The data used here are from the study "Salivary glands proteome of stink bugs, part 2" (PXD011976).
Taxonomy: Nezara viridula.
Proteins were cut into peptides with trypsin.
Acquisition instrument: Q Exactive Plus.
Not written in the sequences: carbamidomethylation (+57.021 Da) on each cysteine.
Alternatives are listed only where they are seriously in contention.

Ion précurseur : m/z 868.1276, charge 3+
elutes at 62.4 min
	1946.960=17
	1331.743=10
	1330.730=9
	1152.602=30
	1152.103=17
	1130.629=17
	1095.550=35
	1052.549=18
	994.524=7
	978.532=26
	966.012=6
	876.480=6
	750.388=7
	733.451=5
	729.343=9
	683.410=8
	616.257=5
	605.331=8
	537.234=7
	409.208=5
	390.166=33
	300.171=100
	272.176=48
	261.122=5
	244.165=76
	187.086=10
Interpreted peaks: 244.165 (y2); 683.410 (y6); 1130.629 (y10); 1330.730 (y12); 966.012 (y18^2); 994.524 (y19^2); 1095.550 (y21^2); 1152.103 (y22^2); 300.171 (b2); 729.343 (b7); 272.176 (a2); 1152.602 (y22^2 13C); 1331.743 (y12 13C)
Interpretation: IWISN[Deamidated]GGIADIMTVFAQTPVKDPK [highly likely, 85%]
PTMs: deamidation on N5; Intensity explained: 71%; Bonds covered: 9 of 23; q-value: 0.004; From protein: Very long-chain specific acyl-CoA dehydrogenase, mitochondrial (NEZAVI_LOCUS13486, A0A9P0HNC6); Residues: 226-249